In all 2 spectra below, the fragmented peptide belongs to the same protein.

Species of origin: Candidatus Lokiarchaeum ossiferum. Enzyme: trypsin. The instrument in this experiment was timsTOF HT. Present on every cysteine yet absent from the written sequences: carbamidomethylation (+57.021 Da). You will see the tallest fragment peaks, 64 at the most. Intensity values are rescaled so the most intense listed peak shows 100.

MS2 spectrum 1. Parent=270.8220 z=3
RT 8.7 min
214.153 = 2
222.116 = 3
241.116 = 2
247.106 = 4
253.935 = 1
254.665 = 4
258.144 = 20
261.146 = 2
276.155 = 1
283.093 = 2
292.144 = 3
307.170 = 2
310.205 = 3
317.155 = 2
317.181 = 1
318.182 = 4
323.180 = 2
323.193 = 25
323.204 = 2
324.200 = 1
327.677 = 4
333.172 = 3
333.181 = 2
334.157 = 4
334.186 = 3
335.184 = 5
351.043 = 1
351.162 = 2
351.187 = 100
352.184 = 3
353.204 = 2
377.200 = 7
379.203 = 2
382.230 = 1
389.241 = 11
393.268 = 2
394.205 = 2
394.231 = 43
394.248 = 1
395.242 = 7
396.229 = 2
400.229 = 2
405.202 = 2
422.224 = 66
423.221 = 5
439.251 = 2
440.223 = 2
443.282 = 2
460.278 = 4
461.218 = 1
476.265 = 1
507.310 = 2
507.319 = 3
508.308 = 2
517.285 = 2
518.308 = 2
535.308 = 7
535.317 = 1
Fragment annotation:
276.155,y2 +EK
389.241,y3 +I
460.278,y4 +A
327.677,y6++ +GH
351.187,b3 +RGH
422.224,b4 +A
535.308,b5 +I
258.144,y2-H2O
333.181,b3-H2O
334.157,b3-NH3
405.202,b4-NH3
323.193,a3
394.231,a4
507.310,a5
Interpretation: RGHAIEK
P(correct): 0.85
Other possibilities: another sequence or form, probability 0.15

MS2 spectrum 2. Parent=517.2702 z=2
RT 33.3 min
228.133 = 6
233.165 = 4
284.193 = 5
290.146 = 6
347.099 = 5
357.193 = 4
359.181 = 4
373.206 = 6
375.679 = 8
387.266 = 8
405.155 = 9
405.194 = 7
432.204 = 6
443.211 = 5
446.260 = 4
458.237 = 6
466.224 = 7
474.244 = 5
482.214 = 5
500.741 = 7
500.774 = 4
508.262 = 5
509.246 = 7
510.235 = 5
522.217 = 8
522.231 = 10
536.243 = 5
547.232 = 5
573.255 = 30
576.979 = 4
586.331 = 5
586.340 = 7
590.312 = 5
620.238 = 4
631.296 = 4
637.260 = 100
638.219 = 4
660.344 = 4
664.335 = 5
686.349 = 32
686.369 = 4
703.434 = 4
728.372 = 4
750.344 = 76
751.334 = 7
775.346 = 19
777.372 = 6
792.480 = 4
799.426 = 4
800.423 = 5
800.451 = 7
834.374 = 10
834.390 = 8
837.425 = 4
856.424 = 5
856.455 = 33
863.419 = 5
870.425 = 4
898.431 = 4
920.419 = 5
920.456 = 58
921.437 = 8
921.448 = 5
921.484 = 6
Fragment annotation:
522.231,y4
637.260,y5 +D
750.344,y6 +I
375.679,y6++
863.419,y7 +L
920.456,y8 +G
284.193,b3 +IGL
458.237,y4-CH4SO
620.238,y5-NH3
686.349,y6-CH4SO
799.426,y7-CH4SO
856.455,y8-CH4SO
508.262,parent-H2O++
Interpretation: IGLIDEM[Oxidation]AR
P(correct): 0.99

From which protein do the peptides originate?
Large ribosomal subunit protein uL4 (rpl4, A0ABY6HSE1).

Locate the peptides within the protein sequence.
RGHAIEK (139-145), IGLIDEMAR (173-181).

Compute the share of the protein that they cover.
16 out of 265 residues (6%).